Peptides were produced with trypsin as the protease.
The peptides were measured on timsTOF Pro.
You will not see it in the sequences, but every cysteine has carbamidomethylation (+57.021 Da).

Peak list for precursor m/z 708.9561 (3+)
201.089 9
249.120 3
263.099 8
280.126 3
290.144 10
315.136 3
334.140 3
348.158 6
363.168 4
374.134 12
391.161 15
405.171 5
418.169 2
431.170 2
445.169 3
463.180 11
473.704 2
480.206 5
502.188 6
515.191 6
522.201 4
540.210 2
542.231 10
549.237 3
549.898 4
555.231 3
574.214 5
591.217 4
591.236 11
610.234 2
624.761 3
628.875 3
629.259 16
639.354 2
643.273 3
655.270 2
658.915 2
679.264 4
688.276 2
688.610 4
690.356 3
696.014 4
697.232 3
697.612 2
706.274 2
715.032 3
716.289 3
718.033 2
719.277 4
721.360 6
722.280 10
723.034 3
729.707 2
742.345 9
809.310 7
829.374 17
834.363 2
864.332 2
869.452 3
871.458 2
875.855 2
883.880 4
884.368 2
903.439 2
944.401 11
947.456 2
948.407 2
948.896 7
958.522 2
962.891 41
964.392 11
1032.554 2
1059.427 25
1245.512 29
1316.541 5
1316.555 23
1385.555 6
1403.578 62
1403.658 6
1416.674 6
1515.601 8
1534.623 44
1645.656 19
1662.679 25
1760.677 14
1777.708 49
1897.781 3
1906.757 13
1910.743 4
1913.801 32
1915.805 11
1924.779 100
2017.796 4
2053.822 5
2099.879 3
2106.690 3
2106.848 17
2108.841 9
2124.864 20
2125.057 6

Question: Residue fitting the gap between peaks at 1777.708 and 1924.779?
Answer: gap=147.071; residue=phenylalanine (F); residue mass=147.068

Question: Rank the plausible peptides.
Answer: AEFDQMSAWDDSLSHDDR
Chance of being right: 99%
Other candidates: none

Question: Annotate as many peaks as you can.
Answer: {"y2": 290.144, "y3": 405.171, "y4": 542.231, "y5": 629.259, "y5++": 315.136, "y6": 742.345, "y7": 829.374, "y8": 944.401, "y9": 1059.427, "y10": 1245.512, "y11": 1316.555, "y12": 1403.578, "y13": 1534.623, "y14": 1662.679, "y15": 1777.708, "y16": 1924.779, "y16++": 962.891, "y17": 2053.822, "b2": 201.089, "b3": 348.158, "b4": 463.180, "b5": 591.236, "b6": 722.280, "b7": 809.310, "y6-NH3++": 363.168, "y12-H2O": 1385.555, "y14-NH3": 1645.656, "y15-NH3": 1760.677, "y16-H2O": 1906.757, "b4-H2O": 445.169, "b5-NH3": 574.214, "precursor": 2124.864, "internal FDQ": 391.161, "internal FDQM": 522.201}

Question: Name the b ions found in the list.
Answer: b2, b3, b4, b5, b6 and b7.

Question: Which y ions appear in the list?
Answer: y2, y3, y4, y5, y6, y7, y8, y9, y10, y11, y12, y13, y14, y15, y16 and y17.

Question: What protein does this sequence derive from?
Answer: Alkanesulfonate monooxygenase (CCNA_01227, A0A0H3C8Y1), residues 132 to 149.

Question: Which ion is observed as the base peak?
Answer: The identity of the m/z 1924.779 peak is y16: the last 16 residues (FDQMSAWDDSLSHDDR), charge 1+.